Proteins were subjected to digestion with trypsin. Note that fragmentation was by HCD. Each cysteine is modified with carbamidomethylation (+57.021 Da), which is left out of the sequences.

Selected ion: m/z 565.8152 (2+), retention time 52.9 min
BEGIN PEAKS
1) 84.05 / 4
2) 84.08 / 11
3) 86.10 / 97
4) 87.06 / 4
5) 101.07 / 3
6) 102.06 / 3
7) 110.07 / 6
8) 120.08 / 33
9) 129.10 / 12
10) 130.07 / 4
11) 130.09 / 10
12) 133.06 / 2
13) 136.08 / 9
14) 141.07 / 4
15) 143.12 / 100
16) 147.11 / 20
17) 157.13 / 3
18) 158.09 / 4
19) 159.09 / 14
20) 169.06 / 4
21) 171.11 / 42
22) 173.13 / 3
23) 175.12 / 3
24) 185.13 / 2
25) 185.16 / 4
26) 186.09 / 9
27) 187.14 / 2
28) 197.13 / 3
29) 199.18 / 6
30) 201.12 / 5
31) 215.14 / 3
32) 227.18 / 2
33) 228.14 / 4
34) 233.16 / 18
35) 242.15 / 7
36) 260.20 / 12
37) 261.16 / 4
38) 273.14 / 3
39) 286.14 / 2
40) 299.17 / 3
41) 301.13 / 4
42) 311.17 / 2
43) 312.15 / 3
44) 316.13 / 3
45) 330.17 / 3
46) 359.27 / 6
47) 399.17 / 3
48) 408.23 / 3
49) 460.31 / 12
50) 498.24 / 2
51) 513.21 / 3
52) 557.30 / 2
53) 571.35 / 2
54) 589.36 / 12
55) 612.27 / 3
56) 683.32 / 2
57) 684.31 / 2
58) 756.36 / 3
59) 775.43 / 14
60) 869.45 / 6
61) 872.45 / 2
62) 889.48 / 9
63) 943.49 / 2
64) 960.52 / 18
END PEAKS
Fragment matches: {"immonium E-H2O": 84.05, "immonium K-NH3": 84.08, "immonium L/I": 86.10, "immonium N": 87.06, "immonium E": 102.06, "y1-H2O+": 129.10, "y1-NH3+": 130.09, "a2+": 143.12, "y1+": 147.11, "internal IA-CO": 157.13, "internal AN-CO": 158.09, "immonium W": 159.09, "b2+": 171.11, "internal TV-CO": 173.13, "internal IA": 185.13, "internal AN": 186.09, "internal TV": 201.12, "b3+": 242.15, "y2+": 260.20, "internal NW-CO": 273.14, "internal IAN": 299.17, "internal NW": 301.13, "internal WE": 316.13, "internal ETV": 330.17, "y3+": 359.27, "y4+": 460.31, "precursor-NH3++": 557.30, "y5-H2O+": 571.35, "y5+": 589.36, "y6+": 775.43, "y7-NH3+": 872.45, "y7+": 889.48, "y8-NH3+": 943.49, "y8+": 960.52}
Rank 1: GIANWETVLK, probability 0.99
Modifications: none
Calculated mass: 1129.6132 Da
Precursor mass error: +2.4 ppm
Intensity explained: 75%
Cleavages seen: 8 of 9
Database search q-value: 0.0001
Observed mass: 1129.616 Da
Residues whose order the peaks leave open: G1-I2